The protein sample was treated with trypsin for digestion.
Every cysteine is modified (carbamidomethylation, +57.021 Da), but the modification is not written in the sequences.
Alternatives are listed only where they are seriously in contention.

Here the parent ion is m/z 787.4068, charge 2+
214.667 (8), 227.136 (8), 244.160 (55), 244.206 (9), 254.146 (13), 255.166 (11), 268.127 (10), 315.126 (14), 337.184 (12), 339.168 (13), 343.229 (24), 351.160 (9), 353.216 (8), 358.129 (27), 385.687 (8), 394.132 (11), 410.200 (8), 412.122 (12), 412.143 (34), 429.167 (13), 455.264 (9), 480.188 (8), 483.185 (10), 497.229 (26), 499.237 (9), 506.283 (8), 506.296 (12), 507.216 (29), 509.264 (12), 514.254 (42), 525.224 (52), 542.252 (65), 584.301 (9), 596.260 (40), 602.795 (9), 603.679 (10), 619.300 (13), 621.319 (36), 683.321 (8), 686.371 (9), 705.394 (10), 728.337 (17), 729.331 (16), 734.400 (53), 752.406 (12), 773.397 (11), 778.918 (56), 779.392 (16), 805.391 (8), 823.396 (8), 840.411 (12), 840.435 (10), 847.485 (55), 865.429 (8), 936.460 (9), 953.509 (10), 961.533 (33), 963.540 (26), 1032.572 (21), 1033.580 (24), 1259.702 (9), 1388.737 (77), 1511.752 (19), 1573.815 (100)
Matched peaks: y(2)-NH3 227.136, y(2) 244.160, b(3) 315.126, y(3) 343.229, b(5)-NH3 412.143, b(5) 429.167, y(4) 506.296, a(6) 514.254, b(6)-NH3 525.224, b(6) 542.252, b(7)-NH3 596.260, y(5) 621.319, y(13)-NH3^2 686.371, y(6) 734.400, b(9)-NH3 823.396, b(9) 840.411, y(7) 847.485, b(10)-NH3 936.460, b(10) 953.509, y(8) 961.533, y(9) 1032.572, y(9) isotope 1033.580, y(12) 1259.702, y(13) 1388.737, precursor 1573.815
Plausible peptides:
1. ANEGGLANILDYVPK	firm
Modified residues: none; Molecular formula: C70H112N18O23; Calculated monoisotopic mass: 1572.8148 Da; Error: -10.0 ppm; Explained intensity: 61%; Cleavages seen: 11 of 14; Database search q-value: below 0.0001; Stretches of unproven order: A1-N2, P14-K15